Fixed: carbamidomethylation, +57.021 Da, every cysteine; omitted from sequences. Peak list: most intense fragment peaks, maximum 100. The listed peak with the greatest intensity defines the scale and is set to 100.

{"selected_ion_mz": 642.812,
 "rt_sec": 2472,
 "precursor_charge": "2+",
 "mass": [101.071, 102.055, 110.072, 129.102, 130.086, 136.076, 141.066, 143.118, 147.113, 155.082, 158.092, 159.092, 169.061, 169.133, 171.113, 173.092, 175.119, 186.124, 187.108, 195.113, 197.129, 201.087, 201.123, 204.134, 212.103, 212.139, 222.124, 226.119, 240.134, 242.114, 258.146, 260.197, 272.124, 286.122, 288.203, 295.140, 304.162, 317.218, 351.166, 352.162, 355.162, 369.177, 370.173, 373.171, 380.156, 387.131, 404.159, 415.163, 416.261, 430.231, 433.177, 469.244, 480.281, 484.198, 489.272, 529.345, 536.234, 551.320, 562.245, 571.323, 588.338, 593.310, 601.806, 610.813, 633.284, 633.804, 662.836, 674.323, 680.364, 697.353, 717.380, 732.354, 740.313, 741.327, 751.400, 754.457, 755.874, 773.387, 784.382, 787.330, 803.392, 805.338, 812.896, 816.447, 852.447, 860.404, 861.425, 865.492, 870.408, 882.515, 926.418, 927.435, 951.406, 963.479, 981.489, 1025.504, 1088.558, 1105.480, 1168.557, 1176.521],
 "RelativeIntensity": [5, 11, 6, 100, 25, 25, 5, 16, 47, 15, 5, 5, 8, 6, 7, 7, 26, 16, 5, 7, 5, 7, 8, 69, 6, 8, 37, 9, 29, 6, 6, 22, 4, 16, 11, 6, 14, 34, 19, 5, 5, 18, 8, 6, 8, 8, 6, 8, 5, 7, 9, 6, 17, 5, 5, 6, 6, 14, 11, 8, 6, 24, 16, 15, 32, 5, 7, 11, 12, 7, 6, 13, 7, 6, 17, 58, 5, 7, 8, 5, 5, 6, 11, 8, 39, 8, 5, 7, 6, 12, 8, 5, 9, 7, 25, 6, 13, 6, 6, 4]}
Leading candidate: [Formyl]-M[Oxidation]KETAEAYLGK [strong, 90%]
Elemental formula: C55H89N13O20S
Matched intensity: 46%
From protein: Endoplasmic reticulum chaperone BiP (HSPA5, P11021)
Stretches of unproven order: M1-K2
What each peak is:
y(1)-18 129.102
y(2) 204.134
y(1) 147.113
y(8) 852.447
y(3) 317.218
b(2)-64 240.134
imm(Y) 136.076
y(9) 981.489
y(1)-17 130.086
b(3)-64 369.177
y(7) 751.400
y(4) 480.281
b(2)-18 286.122
y(2)-18 186.124
p-64(2+) 610.813
y(5) 551.320
y(6) 680.364
imm(E) 102.055
b(3) 433.177
b(3)-18 415.163
y(9)-18 963.479
KETA internal 430.231
b(7) 805.338
TAEA internal 373.171
p-18(2+) 633.804
y(2)-17 187.108
b(7)-18 787.330
AEA internal 272.124

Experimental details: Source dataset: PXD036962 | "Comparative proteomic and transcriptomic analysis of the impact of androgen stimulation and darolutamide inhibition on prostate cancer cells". Source organism: Homo sapiens. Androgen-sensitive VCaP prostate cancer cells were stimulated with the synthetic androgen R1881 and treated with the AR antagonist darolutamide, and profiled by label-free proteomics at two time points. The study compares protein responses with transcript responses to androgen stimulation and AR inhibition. Conditions of this sample: strain: VCaP; material: prostate cancer cell line. The peptides come from proteins digested with trypsin. MS instrument: Q Exactive Plus | fragmentation: HCD.